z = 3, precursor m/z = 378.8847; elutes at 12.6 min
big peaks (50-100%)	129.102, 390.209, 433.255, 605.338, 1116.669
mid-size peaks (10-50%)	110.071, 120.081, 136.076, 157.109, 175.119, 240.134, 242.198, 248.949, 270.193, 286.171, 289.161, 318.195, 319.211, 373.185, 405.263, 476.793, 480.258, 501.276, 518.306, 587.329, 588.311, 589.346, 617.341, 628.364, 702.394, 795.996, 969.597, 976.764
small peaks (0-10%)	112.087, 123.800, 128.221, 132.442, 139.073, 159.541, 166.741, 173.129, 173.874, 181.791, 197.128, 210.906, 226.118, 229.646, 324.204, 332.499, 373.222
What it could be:
- RIYPSKTNR - 99%
Elemental formula: C49H83N17O14
Calculated monoisotopic mass: 1133.6305 Da
Error: +1.5 ppm
Explained intensity: 51%
Backbone bonds with an ion: 7 of 8
Neutral mass: 1133.632 Da
Ions assigned: 175.119 -> y1, 289.161 -> y2, 390.209 -> y3, 518.306 -> y4, 605.338 -> y5, 702.394 -> y6, 270.193 -> b2, 433.255 -> b3, 617.341 -> b5, 373.222 -> b6²⁺, 157.109 -> y1-H2O, 373.185 -> y3-NH3, 501.276 -> y4-NH3, 587.329 -> y5-H2O, 588.311 -> y5-NH3, 242.198 -> a2, 405.263 -> a3, 589.346 -> a5, 112.087 -> imm(R-NH3), 136.076 -> imm(Y)

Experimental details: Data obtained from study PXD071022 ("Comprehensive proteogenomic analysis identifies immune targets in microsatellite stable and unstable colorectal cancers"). The origin of the sample is Homo sapiens. Sample conditions: material: primary tumor tissue (large intestine); clinical group: colorectal adenocarcinoma; extract: HLA class I peptides (W6/32 immunoprecipitation). The samples were not digested with a protease. Spectrometer: Orbitrap Ascend.